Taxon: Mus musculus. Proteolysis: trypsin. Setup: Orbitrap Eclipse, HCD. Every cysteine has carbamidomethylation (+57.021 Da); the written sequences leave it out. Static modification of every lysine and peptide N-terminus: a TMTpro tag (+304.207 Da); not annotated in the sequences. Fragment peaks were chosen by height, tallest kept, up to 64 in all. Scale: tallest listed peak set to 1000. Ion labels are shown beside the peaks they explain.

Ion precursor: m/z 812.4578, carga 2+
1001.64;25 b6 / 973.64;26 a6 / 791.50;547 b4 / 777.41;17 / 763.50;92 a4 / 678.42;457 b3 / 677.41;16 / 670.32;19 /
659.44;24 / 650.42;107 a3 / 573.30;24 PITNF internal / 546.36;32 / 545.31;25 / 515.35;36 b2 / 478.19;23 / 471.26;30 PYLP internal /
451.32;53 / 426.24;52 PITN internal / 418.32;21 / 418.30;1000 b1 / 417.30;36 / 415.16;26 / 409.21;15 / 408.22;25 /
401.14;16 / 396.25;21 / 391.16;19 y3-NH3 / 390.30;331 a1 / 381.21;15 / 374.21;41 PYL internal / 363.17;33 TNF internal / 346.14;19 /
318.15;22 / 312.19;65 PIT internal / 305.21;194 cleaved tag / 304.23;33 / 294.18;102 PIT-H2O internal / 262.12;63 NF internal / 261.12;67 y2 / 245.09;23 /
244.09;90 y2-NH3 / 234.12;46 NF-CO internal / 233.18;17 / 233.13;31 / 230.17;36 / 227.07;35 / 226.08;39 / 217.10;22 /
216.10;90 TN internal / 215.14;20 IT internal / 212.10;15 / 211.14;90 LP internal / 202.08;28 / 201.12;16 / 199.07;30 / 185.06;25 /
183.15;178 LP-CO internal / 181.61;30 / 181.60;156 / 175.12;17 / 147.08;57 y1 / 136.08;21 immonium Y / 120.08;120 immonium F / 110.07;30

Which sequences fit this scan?
  IPYLPITNFNQ (firm, 99%)

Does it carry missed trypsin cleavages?
No.